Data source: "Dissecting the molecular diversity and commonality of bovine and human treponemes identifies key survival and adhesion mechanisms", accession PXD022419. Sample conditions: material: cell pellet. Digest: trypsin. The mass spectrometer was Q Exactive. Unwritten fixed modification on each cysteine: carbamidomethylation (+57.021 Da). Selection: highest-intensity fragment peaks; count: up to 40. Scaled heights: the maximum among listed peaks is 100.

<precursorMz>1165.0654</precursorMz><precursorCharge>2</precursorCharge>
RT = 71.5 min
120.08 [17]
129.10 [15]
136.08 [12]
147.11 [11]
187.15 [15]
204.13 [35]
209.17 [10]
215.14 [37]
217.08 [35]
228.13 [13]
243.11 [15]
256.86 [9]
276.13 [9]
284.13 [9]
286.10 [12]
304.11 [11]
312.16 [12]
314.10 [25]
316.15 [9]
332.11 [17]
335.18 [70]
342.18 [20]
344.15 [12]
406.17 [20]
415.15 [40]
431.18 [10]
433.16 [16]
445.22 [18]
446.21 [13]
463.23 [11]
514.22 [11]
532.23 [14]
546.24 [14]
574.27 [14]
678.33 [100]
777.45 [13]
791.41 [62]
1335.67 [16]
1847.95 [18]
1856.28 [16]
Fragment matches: {"147.11": "y1 +K", "204.13": "y2 +G", "335.18": "y3 +M", "463.23": "y4 +Q", "678.33": "y6 +SQ", "791.41": "y7 +L", "215.14": "b2 +IT", "546.24": "b5 +DSE", "129.10": "y1-H2O", "445.22": "y4-H2O", "446.21": "y4-NH3", "574.27": "y5-NH3", "312.16": "b3-H2O", "187.15": "a2", "217.08": "internal-TD", "228.13": "internal-NI", "243.11": "internal-NQ", "286.10": "internal-TDS-H2O", "304.11": "internal-TDS", "314.10": "internal-DSE-H2O", "316.15": "internal-SEV", "332.11": "internal-DSE", "342.18": "internal-VNQ", "406.17": "internal-NQY", "431.18": "internal-DSEV", "433.16": "internal-TDSE", "120.08": "F immonium", "136.08": "Y immonium"}
Potential peptides:
- ITDSEVNQYFNNILSQQMGK (0.90)
Modifications: none | Formula: C100H157N27O35S | Cleavages seen: 8 of 19 | Source protein: Basic membrane protein (tpn39b, A0A0B7GTT8) | Order not shown by the fragments: I1-T2, D3-E5, V6-I13, S15-Q16